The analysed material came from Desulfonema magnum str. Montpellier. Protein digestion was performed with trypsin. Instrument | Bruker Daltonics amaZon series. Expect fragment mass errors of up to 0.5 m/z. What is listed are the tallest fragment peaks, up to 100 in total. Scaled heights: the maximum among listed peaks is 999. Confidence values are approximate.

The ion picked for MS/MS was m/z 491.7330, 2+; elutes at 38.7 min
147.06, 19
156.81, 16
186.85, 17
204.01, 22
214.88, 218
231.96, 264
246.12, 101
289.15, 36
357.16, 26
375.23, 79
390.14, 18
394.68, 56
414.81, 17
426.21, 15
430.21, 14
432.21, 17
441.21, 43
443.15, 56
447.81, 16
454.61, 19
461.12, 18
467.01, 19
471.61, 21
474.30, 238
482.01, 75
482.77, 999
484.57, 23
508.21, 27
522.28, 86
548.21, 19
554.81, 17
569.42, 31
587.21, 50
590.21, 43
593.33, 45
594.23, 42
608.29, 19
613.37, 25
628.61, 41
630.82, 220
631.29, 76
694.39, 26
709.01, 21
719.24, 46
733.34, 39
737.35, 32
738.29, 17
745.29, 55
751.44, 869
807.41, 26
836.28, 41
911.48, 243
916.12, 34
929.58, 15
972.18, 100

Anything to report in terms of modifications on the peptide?
Yes. Modification(s): carbamidomethylation on C2.

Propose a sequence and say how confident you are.
AC(+57.02)GTAFEVK, very strong

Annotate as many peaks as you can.
482.77 prec-H2O 2+, 751.44 y7, 231.96 b2, 911.48 y8, 246.12 y2, 522.28 y4, 375.23 y3, 443.15 b5-H2O, 719.24 b7-H2O, 593.33 y5, 590.21 b6-H2O, 836.28 b8, 733.34 y7-H2O, 289.15 b3, 737.35 b7, 694.39 y6, 357.16 y3-H2O, 204.01 a2, 608.29 b6, 390.14 b4, 738.29 b7 iso1